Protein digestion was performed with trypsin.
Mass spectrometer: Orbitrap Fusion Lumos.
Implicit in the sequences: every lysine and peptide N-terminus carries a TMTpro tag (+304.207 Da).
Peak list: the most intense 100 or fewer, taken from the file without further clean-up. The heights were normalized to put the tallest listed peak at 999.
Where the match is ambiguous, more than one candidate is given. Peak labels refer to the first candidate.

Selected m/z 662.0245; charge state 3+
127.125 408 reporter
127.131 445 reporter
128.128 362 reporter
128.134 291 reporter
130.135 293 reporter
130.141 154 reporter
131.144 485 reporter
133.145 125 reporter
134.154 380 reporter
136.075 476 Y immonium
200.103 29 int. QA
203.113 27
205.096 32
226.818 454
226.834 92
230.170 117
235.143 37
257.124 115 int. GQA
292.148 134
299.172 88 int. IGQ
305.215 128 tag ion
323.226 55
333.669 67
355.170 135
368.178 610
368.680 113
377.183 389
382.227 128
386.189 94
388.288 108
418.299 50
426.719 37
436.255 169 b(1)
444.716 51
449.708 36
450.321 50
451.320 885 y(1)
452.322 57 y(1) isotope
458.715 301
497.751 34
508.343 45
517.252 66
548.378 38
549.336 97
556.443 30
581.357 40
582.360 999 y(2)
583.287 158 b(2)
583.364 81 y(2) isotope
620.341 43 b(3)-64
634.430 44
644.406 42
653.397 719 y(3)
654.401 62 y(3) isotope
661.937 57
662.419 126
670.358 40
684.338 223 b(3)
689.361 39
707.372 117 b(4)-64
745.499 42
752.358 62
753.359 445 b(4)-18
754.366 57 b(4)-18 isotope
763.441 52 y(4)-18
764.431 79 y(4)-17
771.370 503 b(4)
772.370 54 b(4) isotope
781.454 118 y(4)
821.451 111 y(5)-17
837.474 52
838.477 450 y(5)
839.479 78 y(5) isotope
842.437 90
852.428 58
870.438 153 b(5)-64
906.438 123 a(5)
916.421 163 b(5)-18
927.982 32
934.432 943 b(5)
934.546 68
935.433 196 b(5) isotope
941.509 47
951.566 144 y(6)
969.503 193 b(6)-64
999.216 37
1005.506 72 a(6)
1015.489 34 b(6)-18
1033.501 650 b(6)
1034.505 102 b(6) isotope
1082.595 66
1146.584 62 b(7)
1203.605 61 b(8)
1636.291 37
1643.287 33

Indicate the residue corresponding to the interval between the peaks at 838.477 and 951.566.
It works out to 113.089, which fits leucine or isoleucine (L/I) (residue mass 113.084).

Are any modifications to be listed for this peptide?
Yes, the following: oxidation on M2.

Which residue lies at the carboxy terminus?
It is lysine (K).

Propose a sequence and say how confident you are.
MM[Oxidation]TSYVIGQAMK (98%)

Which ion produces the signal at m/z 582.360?
The annotation at m/z 582.360 is y(2), which stands for the last 2 residues (MK), charge 1+.

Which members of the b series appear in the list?
b1, b2, b3, b4, b5, b6, b7 and b8.